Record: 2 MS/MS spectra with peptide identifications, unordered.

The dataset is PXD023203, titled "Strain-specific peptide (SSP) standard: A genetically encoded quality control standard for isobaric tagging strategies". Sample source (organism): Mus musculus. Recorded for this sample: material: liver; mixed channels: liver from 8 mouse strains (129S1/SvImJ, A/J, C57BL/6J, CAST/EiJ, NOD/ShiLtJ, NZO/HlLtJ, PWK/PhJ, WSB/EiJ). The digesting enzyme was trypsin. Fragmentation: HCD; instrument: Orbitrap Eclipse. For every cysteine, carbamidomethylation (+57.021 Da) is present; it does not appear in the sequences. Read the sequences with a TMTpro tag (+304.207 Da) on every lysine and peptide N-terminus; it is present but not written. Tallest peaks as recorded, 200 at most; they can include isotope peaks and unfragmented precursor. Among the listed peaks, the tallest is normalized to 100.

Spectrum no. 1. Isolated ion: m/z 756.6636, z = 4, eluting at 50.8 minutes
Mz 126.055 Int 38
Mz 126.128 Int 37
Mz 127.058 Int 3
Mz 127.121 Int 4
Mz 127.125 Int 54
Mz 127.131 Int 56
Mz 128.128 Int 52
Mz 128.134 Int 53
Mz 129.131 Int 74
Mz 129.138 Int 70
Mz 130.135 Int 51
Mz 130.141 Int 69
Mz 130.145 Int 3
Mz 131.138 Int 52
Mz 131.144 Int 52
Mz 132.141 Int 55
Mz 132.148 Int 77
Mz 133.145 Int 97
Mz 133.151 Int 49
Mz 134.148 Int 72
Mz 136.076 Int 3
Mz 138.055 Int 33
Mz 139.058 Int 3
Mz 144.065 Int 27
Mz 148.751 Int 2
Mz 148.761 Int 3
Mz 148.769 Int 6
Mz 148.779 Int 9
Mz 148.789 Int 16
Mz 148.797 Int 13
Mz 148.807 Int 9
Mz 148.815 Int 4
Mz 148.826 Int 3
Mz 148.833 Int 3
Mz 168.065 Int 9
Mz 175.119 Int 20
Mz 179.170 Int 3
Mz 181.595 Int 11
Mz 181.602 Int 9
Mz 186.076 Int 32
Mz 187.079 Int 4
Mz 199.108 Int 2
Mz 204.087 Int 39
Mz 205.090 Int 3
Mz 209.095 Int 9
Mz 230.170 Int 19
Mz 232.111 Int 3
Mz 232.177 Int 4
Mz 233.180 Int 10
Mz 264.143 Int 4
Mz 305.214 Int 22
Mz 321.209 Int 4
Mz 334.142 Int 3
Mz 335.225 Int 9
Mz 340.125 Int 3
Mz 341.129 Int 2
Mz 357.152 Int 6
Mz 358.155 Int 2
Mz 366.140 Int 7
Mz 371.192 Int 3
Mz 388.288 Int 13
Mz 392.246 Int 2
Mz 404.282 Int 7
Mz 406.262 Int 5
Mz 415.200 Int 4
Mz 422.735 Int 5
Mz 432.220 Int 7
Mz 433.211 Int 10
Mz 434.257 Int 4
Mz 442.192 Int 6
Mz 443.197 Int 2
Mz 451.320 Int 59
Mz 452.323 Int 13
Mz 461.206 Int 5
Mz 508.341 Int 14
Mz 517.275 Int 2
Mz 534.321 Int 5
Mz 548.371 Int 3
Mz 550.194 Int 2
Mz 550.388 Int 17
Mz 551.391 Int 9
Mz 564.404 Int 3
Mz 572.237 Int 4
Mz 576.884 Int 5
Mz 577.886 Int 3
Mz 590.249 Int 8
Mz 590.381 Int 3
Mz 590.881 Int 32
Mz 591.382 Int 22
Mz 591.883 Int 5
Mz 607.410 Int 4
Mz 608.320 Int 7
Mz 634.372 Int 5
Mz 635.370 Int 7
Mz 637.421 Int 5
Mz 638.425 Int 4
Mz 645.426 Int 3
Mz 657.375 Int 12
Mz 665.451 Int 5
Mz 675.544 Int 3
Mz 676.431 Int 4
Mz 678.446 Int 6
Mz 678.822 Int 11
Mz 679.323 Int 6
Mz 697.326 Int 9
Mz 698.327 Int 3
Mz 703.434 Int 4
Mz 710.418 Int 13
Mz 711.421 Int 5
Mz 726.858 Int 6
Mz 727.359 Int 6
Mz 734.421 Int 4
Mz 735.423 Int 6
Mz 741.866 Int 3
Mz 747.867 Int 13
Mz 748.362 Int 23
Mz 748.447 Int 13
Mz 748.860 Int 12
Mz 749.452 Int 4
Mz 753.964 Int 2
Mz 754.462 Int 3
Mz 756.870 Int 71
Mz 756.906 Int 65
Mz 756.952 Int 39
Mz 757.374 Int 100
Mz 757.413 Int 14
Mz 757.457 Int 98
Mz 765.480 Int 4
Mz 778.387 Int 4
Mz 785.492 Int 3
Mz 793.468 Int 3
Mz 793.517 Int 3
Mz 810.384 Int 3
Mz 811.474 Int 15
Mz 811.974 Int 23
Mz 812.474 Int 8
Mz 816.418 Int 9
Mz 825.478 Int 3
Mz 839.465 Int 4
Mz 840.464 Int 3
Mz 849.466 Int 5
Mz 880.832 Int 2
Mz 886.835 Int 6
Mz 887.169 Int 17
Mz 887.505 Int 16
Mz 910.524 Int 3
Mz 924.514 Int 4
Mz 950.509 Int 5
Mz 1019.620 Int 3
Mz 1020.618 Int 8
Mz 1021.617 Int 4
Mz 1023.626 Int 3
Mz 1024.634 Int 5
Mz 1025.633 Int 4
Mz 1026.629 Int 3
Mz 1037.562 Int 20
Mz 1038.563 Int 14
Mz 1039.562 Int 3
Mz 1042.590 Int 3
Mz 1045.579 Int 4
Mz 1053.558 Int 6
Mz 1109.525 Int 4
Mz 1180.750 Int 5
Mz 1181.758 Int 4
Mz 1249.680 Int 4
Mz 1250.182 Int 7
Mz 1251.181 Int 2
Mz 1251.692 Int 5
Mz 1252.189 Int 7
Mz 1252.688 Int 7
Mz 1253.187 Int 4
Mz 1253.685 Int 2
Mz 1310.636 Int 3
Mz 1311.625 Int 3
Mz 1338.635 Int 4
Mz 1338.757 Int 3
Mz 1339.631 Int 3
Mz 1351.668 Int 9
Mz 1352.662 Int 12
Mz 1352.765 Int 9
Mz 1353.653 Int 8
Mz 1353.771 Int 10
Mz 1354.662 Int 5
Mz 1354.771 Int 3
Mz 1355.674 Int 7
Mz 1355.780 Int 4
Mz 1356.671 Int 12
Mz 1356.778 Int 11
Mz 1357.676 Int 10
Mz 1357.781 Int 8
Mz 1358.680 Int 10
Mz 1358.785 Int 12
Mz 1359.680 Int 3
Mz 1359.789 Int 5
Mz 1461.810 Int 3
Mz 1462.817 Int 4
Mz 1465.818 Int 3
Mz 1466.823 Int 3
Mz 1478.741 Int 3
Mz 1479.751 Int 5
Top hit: TQTLKPTQDPTECVK with O-linked sugar of composition HexNAc1Hex1 (+365.132 Da); the site is not settled
Certainty: 90%
Marked peaks: 451.32 y1; 550.39 y2; 710.42 y3; 839.47 y4; 1037.56 y6; 406.26 b1; 534.32 b2; 635.37 b3; 748.45 b4; 1180.75 b5; 590.88 b5 2+; 811.47 b9 2+; 138.06 HexNAc fragment; 144.07 HexNAc fragment; 168.07 HexNAc-2H2O; 186.08 HexNAc-H2O; 204.09 HexNAc; 366.14 HexHexNAc; 886.84 Y0 3+; 442.19 PTQD internal; 305.21 whole tag; 126.13 reporter; 127.12 reporter; 127.13 reporter; 127.13 reporter; 128.13 reporter; 128.13 reporter; 129.13 reporter; 129.14 reporter; 130.14 reporter; 130.14 reporter; 130.15 reporter; 131.14 reporter; 131.14 reporter; 132.14 reporter; 132.15 reporter; 133.15 reporter; 133.15 reporter; 134.15 reporter; 139.06 HexNAc fragment isotope; 187.08 HexNAc-H2O isotope; 205.09 HexNAc isotope; 443.20 PTQD internal isotope; 452.32 y1 isotope; 551.39 y2 isotope; 591.38 b5 2+ isotope; 591.88 b5 2+ 2nd isotope; 711.42 y3 isotope; 749.45 b4 isotope; 811.97 b9 2+ isotope; 812.47 b9 2+ 2nd isotope; 840.46 y4 isotope; 887.17 Y0 3+ isotope; 887.51 Y0 3+ 2nd isotope; 1038.56 y6 isotope; 1039.56 y6 2nd isotope; 1181.76 b5 isotope

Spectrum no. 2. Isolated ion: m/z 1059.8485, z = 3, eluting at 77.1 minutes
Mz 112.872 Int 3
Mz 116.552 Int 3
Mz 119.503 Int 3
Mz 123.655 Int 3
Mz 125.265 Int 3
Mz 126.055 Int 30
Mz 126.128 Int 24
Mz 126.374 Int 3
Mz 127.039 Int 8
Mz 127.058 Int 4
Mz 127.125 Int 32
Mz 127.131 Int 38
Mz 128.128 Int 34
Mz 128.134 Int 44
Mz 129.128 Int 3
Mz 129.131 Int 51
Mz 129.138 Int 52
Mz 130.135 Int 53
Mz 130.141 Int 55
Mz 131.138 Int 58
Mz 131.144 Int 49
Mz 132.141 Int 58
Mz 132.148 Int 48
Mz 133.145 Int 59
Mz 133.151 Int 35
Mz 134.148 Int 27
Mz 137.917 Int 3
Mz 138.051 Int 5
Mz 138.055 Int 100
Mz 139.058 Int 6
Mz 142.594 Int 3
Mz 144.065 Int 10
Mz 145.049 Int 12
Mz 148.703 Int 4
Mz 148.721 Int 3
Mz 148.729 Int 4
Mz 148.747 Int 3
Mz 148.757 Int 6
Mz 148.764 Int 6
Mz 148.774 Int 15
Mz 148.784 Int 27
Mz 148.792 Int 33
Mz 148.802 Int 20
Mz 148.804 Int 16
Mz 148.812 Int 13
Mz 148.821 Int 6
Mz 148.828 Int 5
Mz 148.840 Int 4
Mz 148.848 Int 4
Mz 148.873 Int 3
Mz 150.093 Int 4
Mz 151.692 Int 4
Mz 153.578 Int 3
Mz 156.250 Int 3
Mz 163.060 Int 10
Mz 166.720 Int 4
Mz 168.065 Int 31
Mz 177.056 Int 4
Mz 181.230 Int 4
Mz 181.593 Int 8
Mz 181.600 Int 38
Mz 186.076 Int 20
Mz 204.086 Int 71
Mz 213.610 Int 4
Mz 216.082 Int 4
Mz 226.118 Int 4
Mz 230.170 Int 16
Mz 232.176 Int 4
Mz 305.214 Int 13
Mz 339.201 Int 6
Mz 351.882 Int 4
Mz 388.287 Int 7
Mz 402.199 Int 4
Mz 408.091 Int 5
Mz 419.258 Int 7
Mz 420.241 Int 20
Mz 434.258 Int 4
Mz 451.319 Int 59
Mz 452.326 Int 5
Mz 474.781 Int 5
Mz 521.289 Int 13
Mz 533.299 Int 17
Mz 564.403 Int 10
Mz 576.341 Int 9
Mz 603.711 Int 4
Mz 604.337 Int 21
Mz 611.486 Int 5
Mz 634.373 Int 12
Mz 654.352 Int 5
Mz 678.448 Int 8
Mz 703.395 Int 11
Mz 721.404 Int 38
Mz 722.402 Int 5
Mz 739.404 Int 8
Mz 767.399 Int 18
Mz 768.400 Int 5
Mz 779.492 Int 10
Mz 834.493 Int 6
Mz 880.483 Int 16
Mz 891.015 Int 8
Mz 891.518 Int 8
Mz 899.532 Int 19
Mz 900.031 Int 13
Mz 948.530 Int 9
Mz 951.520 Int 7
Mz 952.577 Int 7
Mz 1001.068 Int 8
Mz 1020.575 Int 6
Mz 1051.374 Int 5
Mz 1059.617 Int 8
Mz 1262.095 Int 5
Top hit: DTLSIN[Glycan:HexNAc2Hex6]ATNIK picked at isotope +1
Certainty: 90%
Cleavages seen: 10 of 10 | From protein: Epidermal growth factor receptor (Egfr, Q01279)
Marked peaks: 451.32 y1; 564.40 y2; 678.45 y3; 779.49 y4; 420.24 b1; 521.29 b2; 634.37 b3; 721.40 b4; 834.49 b5; 948.53 b6; 703.40 b4-H2O; 138.06 HexNAc fragment; 144.07 HexNAc fragment; 168.07 HexNAc-2H2O; 186.08 HexNAc-H2O; 204.09 HexNAc; 899.53 Y0 2+; 1001.07 Y1 2+; 305.21 whole tag; 126.13 reporter; 127.13 reporter; 127.13 reporter; 128.13 reporter; 128.13 reporter; 129.13 reporter; 129.13 reporter; 129.14 reporter; 130.14 reporter; 130.14 reporter; 131.14 reporter; 131.14 reporter; 132.14 reporter; 132.15 reporter; 133.15 reporter; 133.15 reporter; 134.15 reporter; 139.06 HexNAc fragment isotope; 452.33 y1 isotope; 722.40 b4 isotope; 900.03 Y0 2+ isotope